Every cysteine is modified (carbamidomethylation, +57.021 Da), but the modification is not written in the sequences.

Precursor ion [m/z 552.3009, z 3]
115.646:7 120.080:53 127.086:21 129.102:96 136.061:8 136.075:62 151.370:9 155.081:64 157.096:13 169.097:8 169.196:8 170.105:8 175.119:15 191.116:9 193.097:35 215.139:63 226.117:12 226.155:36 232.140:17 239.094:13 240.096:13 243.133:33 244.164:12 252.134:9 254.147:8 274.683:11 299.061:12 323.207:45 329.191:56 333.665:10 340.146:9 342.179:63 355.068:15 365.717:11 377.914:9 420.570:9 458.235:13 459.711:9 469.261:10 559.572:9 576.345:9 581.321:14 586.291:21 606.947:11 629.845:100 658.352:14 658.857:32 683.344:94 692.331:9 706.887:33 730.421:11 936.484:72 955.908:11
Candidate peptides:
  LEPGPPKPGVPQEPGR	high
Calculated mass: 1653.8839 Da
Precursor mass error: -1.8 ppm
Matched intensity: 69%
Species: Homo sapiens
Neutral mass: 1653.881 Da
Stretches of unproven order: L1-E2, P6-K7, P8-V10
Peak identities: 629.845 = y12^2, 129.102 = internal GV-CO, 683.344 = y6, 936.484 = y9, 155.081 = internal PG, 342.179 = y6^2, 215.139 = a2, 329.191 = y3, 323.207 = internal PPK, 226.155 = internal PK, 706.887 = y14^2, 243.133 = b2, 127.086 = internal PG-CO, 586.291 = y5, 232.140 = y2, 175.119 = y1, 658.352 = y13^2, 581.321 = y11^2, 157.096 = internal GV, 458.235 = y4, 226.117 = internal PQ, 333.665 = y6-NH3^2, 576.345 = internal PPKPGV, 252.134 = internal PGP, 254.147 = internal PGV

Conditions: The sample derives from Homo sapiens. The sample: clinical group: rheumatoid arthritis; material: CD4+ T cells; treatment: tocilizumab; time: 4 months; method: LC-MS/MS Q Exactive. Fragmented using HCD.